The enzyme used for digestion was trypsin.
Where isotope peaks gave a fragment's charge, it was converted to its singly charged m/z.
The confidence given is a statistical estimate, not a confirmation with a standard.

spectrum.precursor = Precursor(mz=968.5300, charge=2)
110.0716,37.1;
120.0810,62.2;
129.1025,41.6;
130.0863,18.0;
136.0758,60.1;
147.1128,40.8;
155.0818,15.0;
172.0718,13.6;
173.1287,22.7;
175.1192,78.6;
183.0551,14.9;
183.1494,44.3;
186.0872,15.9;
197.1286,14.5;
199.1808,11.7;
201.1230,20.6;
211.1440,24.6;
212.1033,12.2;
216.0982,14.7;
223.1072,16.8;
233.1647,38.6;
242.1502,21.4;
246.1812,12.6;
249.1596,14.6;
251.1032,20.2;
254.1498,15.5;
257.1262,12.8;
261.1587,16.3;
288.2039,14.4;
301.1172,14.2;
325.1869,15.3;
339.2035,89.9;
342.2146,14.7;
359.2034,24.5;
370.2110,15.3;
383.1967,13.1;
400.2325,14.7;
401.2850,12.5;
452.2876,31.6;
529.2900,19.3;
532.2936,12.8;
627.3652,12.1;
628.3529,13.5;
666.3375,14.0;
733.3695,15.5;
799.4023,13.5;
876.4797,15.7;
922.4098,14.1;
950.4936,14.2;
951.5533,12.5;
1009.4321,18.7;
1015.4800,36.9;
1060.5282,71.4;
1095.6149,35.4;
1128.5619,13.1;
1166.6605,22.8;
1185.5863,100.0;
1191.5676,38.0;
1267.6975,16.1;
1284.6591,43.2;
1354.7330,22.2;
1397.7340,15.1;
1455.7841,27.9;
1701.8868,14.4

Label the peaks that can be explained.
175.1192 (y1 +R), 359.2034 (y3 +PS), 799.4023 (y8), 1015.4800 (y10 +SE), 1128.5619 (y11 +L), 1185.5863 (y12 +G), 1284.6591 (y13 +V), 1397.7340 (y14 +L), 201.1230 (b2 +TV), 173.1287 (a2), 339.2035 (PIQ internal), 452.2876 (PIQL internal)

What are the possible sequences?
  TVPIQLVGLSENGPATPSR, confident, 99%